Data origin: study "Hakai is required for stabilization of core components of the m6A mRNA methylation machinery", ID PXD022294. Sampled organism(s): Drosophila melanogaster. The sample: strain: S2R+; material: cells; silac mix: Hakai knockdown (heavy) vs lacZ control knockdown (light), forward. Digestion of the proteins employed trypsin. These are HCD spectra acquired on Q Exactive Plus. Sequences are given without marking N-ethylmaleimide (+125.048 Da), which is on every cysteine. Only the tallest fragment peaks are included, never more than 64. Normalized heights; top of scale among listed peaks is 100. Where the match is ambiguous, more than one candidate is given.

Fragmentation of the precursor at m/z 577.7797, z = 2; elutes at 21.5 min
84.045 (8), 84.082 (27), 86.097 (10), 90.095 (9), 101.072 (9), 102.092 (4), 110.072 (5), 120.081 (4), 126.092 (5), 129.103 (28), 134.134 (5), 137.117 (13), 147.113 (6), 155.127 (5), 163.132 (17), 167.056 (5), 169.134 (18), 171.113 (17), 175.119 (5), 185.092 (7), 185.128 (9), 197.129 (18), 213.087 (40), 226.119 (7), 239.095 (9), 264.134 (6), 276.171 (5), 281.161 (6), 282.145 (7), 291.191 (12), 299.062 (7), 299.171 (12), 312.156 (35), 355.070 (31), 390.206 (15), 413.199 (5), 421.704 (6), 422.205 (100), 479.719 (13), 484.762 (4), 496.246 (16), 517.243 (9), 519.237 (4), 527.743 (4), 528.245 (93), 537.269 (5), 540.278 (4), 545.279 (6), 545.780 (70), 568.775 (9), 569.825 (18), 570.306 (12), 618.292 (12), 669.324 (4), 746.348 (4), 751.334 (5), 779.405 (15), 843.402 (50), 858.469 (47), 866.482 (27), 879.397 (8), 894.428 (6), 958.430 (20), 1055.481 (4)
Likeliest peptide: VPDPQTGQM[Oxidation]R[Label:13C(6)15N(4)]
Certainty: confident
Modified residues: oxidation on M9 and a heavy SILAC label on R10; Elemental formula: C40[13C]6H77N11[15N]4O17S; Calculated monoisotopic mass: 1153.5425 Da; Bonds covered: 7 of 9; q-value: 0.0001; Source protein: Proline dehydrogenase 1, mitochondrial (slgA, Q04499); Taxon: Drosophila melanogaster; Measured neutral mass: 1153.545 Da
Marked peaks:
84.045 8 imm(Q-NH3)
84.082 27 none
86.097 10 none
90.095 9 none
101.072 9 imm(Q)
102.092 4 none
110.072 5 none
120.081 4 none
126.092 5 none
129.103 28 none
134.134 5 none
137.117 13 none
147.113 6 none
155.127 5 none
163.132 17 none
167.056 5 none
169.134 18 a2
171.113 17 none
175.119 5 none
185.092 7 int(PD-CO)
185.128 9 y1
197.129 18 b2
213.087 40 int(PD)
226.119 7 int(PQ)
239.095 9 none
264.134 6 none
276.171 5 none
281.161 6 none
282.145 7 none
291.191 12 none
299.062 7 none
299.171 12 none
312.156 35 b3
355.070 31 none
390.206 15 y7-CH4SO++
413.199 5 y7-H2O++
421.704 6 none
422.205 100 y7++
479.719 13 y8++
484.762 4 none
496.246 16 y9-CH4SO++
517.243 9 y4
519.237 4 y9-H2O++
527.743 4 none
528.245 93 y9++
537.269 5 b5
540.278 4 none
545.279 6 none
545.780 70 prec-CH4SO++
568.775 9 prec-H2O++
569.825 18 none
570.306 12 none
618.292 12 y5
669.324 4 none
746.348 4 y6
751.334 5 none
779.405 15 y7-CH4SO
843.402 50 y7
858.469 47 none
866.482 27 none
879.397 8 none
894.428 6 y8-CH4SO
958.430 20 y8
1055.481 4 y9